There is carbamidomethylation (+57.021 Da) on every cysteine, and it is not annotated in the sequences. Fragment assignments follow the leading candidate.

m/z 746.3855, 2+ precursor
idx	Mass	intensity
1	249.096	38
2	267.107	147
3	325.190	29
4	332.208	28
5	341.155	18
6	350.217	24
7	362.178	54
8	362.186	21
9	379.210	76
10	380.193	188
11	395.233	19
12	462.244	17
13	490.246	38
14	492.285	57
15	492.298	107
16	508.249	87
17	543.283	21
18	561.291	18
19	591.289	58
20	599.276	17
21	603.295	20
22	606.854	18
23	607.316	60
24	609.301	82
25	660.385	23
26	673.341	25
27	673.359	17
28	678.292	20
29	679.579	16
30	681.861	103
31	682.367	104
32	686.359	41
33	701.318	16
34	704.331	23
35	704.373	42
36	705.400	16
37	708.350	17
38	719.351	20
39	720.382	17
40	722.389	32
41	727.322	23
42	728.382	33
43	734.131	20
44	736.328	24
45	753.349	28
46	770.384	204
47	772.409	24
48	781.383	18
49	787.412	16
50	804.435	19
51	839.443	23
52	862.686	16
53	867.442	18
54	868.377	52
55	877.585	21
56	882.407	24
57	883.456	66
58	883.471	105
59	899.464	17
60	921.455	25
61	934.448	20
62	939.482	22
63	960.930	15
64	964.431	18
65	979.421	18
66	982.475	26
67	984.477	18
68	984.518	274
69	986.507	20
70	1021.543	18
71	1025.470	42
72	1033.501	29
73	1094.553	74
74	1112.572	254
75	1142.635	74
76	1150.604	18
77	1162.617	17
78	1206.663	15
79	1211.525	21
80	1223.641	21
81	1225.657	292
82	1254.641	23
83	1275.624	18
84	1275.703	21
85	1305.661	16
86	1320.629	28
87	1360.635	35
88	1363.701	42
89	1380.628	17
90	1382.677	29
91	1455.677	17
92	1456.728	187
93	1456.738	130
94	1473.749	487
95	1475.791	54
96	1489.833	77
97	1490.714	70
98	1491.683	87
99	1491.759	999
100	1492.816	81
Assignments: 379.210 y3 | 492.298 y4 | 607.316 y5 | 770.384 y6 | 883.471 y7 | 984.518 y8 | 1112.572 y9 | 1225.657 y10 | 681.861 y11++ | 267.107 b2 | 380.193 b3 | 508.249 b4 | 609.301 b5 | 722.389 b6 | 753.349 y6-NH3 | 1094.553 y9-H2O | 673.341 y11-NH3++ | 249.096 b2-H2O | 362.186 b3-H2O | 490.246 b4-H2O | 591.289 b5-H2O | 704.373 b6-H2O | 867.442 b7-H2O | 982.475 b8-H2O | 1491.759 precursor | 682.367 y11++ M+1
Suggested sequence: EHLQTLYDLGFR
Chance of being right: 99%
PTMs: none
Calculated mass: 1490.7518 Da
Mass error: +3.1 ppm
Explained intensity: 56%
Bonds covered: 9 of 11
Organism: Chryseobacterium nematophagum
Observed mass: 1490.756 Da

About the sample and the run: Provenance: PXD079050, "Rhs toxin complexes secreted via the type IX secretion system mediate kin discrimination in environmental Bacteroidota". The sample originates from Chryseobacterium nematophagum. Experimental condition: material: culture supernatant (secreted proteins); time: overnight culture; extract: TCA precipitation. Digestion of the proteins employed trypsin. The mass spectrometer used for acquisition was timsTOF HT.